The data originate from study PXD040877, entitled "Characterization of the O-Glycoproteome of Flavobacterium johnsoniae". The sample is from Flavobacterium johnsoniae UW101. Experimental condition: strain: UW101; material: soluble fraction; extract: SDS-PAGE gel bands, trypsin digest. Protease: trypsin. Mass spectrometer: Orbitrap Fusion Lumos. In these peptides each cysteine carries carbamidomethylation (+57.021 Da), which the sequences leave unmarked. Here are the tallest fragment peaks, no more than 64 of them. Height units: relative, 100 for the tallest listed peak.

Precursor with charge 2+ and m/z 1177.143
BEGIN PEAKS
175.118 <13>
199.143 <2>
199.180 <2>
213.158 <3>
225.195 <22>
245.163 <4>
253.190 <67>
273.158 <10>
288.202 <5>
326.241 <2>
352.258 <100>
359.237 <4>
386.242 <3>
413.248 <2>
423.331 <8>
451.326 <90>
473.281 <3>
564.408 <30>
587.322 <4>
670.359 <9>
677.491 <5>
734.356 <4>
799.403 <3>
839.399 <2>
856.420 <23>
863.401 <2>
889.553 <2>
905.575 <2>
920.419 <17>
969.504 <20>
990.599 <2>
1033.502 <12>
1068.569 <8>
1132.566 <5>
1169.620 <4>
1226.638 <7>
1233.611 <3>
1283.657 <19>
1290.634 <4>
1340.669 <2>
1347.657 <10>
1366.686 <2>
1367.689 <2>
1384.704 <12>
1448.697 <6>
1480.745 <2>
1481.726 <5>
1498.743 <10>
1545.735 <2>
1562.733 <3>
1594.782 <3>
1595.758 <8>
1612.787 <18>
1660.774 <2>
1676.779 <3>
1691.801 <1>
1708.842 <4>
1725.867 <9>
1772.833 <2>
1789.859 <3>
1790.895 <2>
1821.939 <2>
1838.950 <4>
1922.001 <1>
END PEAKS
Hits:
* [+26.0157]-ILVVLLNNTGGTVLGEM[+15.9949]NNAIR (prob. 0.90)
Calculated mass: 2352.2835 Da
Intensity explained: 90%
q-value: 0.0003
Protein: Beta-lactamase peptidase family S12 (Fjoh_0500, A5FMN5)
Location: 335-356
Precursor neutral mass: 2352.271 Da
Stretches of unproven order: I1-L2
Assignments: b3+ 352.26; b4+ 451.33; b2+ 253.19; b5+ 564.41; y8-CH4SO+ 856.42; a2+ 225.20; y9-CH4SO+ 969.50; y13-CH4SO+ 1283.66; y16-CH4SO+ 1612.79; y8+ 920.42; y1+ 175.12; y14-CH4SO+ 1384.70; y9+ 1033.50; y15-CH4SO+ 1498.74; y13+ 1347.66; y17-CH4SO+ 1725.87; y6-CH4SO+ 670.36; y10-CH4SO+ 1068.57; a4+ 423.33; y12-CH4SO+ 1226.64; y14+ 1448.70; y10+ 1132.57; b6+ 677.49; y2+ 288.20; y5+ 587.32; y3+ 359.24; y11-CH4SO+ 1169.62; y18-CH4SO+ 1838.95; y6+ 734.36; y12+ 1290.63; y15+ 1562.73; y4+ 473.28; y16+ 1676.78; y11+ 1233.61; y7-CH4SO+ 799.40; y17+ 1789.86; internal LV 213.16; y15-NH3+ 1545.74; internal VLL 326.24; y17-NH3+ 1772.83; b8+ 905.58; y7+ 863.40; internal VV 199.14